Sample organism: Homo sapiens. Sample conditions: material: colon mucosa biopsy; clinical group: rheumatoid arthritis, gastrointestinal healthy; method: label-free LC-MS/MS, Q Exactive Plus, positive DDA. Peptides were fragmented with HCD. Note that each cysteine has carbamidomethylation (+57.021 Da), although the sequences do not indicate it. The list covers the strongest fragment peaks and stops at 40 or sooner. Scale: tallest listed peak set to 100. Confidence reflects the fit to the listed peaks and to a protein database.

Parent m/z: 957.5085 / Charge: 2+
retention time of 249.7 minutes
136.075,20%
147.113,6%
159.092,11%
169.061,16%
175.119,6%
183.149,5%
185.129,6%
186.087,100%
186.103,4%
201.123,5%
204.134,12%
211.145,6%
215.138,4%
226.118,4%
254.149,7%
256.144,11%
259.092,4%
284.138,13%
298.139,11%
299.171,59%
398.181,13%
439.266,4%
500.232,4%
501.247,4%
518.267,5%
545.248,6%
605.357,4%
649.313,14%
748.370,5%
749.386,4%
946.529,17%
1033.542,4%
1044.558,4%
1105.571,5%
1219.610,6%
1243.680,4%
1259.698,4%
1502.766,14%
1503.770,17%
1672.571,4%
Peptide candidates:
#1 GQIIPWNFPLVMQGWK, 0.99
Molecular formula: C93H136N22O20S | Share of listed intensity explained: 70% | Cleavages seen: 9 of 15 | Residues whose order the peaks leave open: G1-Q2, P5-W6, F8-L10, Q13-W15
Labelled peaks: 186.087 b2 | 299.171 b3 | 1503.770 y12 13C | 169.061 b2-NH3 | 1502.766 y12 | 649.313 y5 | 398.181 internal-PWN | 284.138 internal-PW | 159.092 immonium W | 256.144 internal-PW-CO | 545.248 internal-PWNF | 147.113 y1 | 1219.610 y10 | 211.145 internal-IP | 183.149 internal-IP-CO | 518.267 y4 | 1105.571 y9 | 748.370 y6 | 501.247 y4-NH3